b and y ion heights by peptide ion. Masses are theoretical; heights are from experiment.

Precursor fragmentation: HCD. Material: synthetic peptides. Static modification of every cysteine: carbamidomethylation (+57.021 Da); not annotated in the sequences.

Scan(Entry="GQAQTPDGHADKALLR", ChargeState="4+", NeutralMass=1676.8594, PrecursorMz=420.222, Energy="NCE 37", productMz=[175.119, 186.087, 257.124, 288.203, 398.219, 401.287, 462.275, 472.324, 490.785, 548.299, 596.825, 600.419, 715.446, 786.483, 923.542, 980.564, 1095.591], RelativeIntensity=[85, 85, 18, 41, 15, 40, 45, 64, 81, 100, 35, 84, 58, 99, 13, 15, 23], ann=["y1", "b2", "b3", "y2", "y11+++", "y3", "y8++", "y4", "y9++", "y10++", "y11++", "y5", "y6", "y7", "y8", "y9", "y10"])

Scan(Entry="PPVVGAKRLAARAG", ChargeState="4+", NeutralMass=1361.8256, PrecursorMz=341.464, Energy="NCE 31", productMz=[147.076, 195.113, 294.181, 305.195, 324.202, 357.224, 357.722, 374.215, 390.247, 393.250, 421.770, 422.598, 445.252, 450.271, 457.288, 485.799, 535.333, 558.336, 584.867], RelativeIntensity=[2, 2, 9, 2, 2, 2, 2, 3, 1, 2, 10, 10, 4, 2, 8, 51, 100, 6, 59], ann=["y2", "b2", "b3", "y9+++", "y10+++", "y11+++", "y7++", "y4", "y12+++", "b4", "y8++", "y13+++", "y5", "b5", "y9++", "y10++", "y11++", "y6", "y12++"])

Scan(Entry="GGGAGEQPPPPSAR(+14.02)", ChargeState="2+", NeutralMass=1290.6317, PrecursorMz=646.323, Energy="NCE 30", productMz=[172.072, 243.109, 300.130, 368.211, 429.173, 444.257, 541.309, 557.231, 638.362, 654.284, 735.415, 863.473, 1049.537], RelativeIntensity=[2, 3, 3, 14, 5, 2, 6, 8, 18, 2, 100, 9, 3], ann=["b3", "b4", "b5", "y7++", "b6", "y4", "y5", "b7", "y6", "b8", "y7", "y8", "y10"])